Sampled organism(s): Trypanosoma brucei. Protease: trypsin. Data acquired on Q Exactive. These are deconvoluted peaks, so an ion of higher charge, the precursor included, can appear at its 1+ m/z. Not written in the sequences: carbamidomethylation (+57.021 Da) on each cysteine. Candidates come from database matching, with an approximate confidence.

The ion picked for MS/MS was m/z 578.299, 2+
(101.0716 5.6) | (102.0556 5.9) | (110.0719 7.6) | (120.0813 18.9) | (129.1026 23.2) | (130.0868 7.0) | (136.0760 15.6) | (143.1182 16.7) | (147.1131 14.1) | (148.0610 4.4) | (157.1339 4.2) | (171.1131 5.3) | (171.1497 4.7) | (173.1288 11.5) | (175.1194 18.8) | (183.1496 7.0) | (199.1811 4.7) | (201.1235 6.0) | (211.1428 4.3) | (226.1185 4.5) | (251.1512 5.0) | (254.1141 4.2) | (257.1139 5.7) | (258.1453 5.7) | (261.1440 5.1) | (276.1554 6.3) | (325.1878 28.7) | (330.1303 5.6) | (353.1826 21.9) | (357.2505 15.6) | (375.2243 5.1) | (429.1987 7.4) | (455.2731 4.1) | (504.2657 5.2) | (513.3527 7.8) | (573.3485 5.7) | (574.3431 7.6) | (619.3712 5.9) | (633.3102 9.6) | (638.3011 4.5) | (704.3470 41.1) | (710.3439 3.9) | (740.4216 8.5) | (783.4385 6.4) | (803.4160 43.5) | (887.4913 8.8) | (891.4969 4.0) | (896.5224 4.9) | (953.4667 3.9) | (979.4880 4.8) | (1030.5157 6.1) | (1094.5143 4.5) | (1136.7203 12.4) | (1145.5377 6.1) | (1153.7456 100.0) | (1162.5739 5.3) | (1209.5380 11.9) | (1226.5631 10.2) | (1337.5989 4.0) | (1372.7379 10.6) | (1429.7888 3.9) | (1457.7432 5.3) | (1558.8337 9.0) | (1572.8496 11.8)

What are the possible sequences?
(pyro)-QAAVVAEEVEK (confidence 99%)

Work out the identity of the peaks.
101.0716 imm(Q) | 102.0556 imm(E) | 129.1026 y1-18 | 130.0868 y1-17 | 147.1131 y1 | 226.1185 a3 | 254.1141 b3 | 258.1453 y2-18 | 276.1554 y2 | 325.1878 a4 | 330.1303 internal AEE | 353.1826 b4 | 375.2243 y3 | 429.1987 internal VAEE | 504.2657 y4 | 633.3102 y5 | 704.3470 y6 | 803.4160 y7

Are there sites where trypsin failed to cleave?
No missed cleavages.